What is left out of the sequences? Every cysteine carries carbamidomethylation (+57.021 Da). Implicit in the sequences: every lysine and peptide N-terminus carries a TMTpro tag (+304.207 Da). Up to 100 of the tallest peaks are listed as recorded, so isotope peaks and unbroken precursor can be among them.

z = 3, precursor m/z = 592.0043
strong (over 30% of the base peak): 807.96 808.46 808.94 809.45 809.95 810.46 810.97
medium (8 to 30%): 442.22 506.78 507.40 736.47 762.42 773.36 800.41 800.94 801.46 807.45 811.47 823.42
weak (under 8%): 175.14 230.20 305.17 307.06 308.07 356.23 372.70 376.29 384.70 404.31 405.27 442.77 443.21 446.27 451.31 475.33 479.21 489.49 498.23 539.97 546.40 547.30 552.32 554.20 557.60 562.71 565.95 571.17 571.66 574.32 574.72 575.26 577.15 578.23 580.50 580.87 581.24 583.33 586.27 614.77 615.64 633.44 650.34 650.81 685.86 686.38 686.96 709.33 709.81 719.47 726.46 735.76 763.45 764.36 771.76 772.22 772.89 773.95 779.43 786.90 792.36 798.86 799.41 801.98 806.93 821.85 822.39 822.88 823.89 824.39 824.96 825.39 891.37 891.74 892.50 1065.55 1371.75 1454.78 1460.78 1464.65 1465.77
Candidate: VAASEEFKER, 0.90
Mods: only the fixed ones; Precursor error: -0.4 ppm; Share of listed intensity explained: 15%; Bonds covered: 8 of 9; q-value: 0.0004
Annotation: y1 at 175.14, y3 at 736.47, y4++ at 442.22, y5++ at 506.78, y6++ at 571.66, y9++ at 685.86, b1 at 404.31, b2 at 475.33, b3 at 546.40, b5 at 762.42, b6 at 891.37, b9++ at 800.94, y3-NH3 at 719.47, a1 at 376.29, prec-H2O+++ at 586.27, b1 13C at 405.27, b3 13C at 547.30

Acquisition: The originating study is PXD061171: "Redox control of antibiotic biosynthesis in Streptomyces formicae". Sample source (organism): Streptomyces formicae. The sample: material: whole-cell biomass; medium: SFM agar; time: 5 days growth. Proteins were digested with trypsin. Acquisition: CID on Orbitrap Eclipse. Fragment masses are of low resolution, good to about 0.5 m/z.